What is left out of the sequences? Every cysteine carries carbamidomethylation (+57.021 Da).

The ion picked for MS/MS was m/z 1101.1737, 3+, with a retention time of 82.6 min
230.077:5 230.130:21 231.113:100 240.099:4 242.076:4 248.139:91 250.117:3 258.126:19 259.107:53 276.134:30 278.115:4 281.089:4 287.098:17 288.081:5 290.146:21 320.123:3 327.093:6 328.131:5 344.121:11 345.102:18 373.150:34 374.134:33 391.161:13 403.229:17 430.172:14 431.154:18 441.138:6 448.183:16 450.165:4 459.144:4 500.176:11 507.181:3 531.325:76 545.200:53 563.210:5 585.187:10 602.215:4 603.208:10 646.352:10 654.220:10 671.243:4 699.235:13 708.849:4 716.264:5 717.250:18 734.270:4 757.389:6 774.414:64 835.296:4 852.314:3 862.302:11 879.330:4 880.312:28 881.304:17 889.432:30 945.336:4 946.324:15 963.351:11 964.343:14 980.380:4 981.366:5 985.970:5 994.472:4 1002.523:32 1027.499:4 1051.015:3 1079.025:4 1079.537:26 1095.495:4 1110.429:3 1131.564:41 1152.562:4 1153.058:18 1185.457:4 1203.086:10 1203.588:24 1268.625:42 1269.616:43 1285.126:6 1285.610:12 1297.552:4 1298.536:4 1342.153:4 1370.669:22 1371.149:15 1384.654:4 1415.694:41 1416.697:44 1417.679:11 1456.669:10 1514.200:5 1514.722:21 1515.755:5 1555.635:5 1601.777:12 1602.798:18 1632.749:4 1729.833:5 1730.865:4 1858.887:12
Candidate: QFDGN(+0.98)GNYTFGLQEQSVFHEIDQDKIDR, probable, 95%
Theoretical neutral mass: 3300.4960 Da
Error: +1.0 ppm
Precursor neutral mass: 3300.499 Da
Residues the ladder does not order: Q1-F2, G6-N7, G11-Q13, S16-V17, D27-R28
Explained peaks: a2 (248.139), y4 (531.325), y6 (774.414), b5-H2O (545.200), b2-NH3 (259.107), y11+i (1416.697), y10 (1268.625), y11 (1415.694), y9 (1131.564), b3-H2O (373.150), b3-NH3 (374.134), y8 (1002.523), y7 (889.432), b2 (276.134), b8-NH3 (880.312), y20^2+i (1203.588), y2 (290.146), b2-H2O (258.126), internal-DGN(+0.98)G (345.102), b7-NH3 (717.250), b4-NH3 (431.154), internal-N(+0.98)GN (287.098), y3 (403.229), b4 (448.183), b4-H2O (430.172), b3 (391.161), y13 (1601.777), y15 (1858.887), internal-GN(+0.98)GN (344.121), b6-NH3 (603.208), y20^2 (1203.086), y5 (646.352), y6-NH3 (757.389), y14 (1729.833), internal-DGN(+0.98) (288.081), b9-NH3 (981.366), internal-GN(+0.98)G (230.077), b5 (563.210), b7-H2O (716.264), b14-NH3 (1555.635), b12-NH3 (1298.536), internal-NY (278.115), b6-H2O (602.215), y19^2 (1152.562), internal-N(+0.98)GNY (450.165), precursor-NH3^3 (1095.495), y18^2 (1079.025), b7 (734.270), b8-H2O (879.330), b11-NH3 (1185.457), b9-H2O (980.380), b12-H2O (1297.552), internal-FDG (320.123), internal-NY-CO (250.117)

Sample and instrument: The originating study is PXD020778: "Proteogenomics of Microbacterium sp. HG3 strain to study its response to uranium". Sample: Microbacterium sp. Experimental condition: strain: HG3. The protein sample was treated with trypsin for digestion. Acquired on Q Exactive HF.